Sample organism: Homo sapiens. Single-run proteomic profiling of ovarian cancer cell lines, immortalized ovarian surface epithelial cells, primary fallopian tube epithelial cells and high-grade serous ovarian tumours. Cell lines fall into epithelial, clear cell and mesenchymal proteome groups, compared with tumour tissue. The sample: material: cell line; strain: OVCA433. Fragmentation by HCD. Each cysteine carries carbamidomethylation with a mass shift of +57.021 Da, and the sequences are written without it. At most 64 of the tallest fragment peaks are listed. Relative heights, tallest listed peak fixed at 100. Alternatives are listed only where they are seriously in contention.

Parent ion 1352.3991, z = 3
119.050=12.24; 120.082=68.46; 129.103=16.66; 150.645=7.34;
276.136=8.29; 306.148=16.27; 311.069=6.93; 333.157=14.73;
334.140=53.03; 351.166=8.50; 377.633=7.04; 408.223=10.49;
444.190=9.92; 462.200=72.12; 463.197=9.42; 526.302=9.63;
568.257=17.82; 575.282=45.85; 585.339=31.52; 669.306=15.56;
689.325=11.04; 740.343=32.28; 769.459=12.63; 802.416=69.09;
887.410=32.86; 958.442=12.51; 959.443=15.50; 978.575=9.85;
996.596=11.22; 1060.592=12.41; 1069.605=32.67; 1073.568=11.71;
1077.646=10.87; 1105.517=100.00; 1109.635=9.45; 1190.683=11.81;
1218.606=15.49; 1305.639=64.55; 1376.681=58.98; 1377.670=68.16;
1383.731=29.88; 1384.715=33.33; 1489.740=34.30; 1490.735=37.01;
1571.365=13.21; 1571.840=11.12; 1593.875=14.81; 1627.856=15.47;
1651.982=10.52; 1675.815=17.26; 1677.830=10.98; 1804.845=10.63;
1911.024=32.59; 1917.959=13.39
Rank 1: [+42.0106]-SGFQINLNPLKEPLGFIKVLEWIASIFAFATCGGFK
Conf.: 99%
Modifications: acetylation on the N-terminus
Chemical formula: C194H292N44O49S
Theoretical neutral mass: 4054.1431 Da
Intensity explained: 75%
Cleavages seen: 22 of 35
From protein: Synaptophysin-like protein 1 (SYPL1, Q16563)
Residues: 20-55
Observed mass: 4054.175 Da
Ions assigned: 408.223 is y4, 568.257 is y5, 669.306 is y6, 740.343 is y7, 887.410 is y8, 958.442 is y9, 1105.517 is y10, 1218.606 is y11, 1305.639 is y12, 1376.681 is y13, 1489.740 is y14, 1675.815 is y15, 1804.845 is y16, 1917.959 is y17, 334.140 is b3, 462.200 is b4, 575.282 is b5, 689.325 is b6, 802.416 is b7, 1383.731 is b12, 1593.875 is b14, 1911.024 is b17, 1069.605 is b19++, 1190.683 is b21++, 129.103 is y1-H2O, 444.190 is b4-H2O, 1060.592 is b19-H2O++, 306.148 is a3, 276.136 is int. FQ, 333.157 is int. GFQ, 120.082 is imm. F, 1490.735 is y14 iso1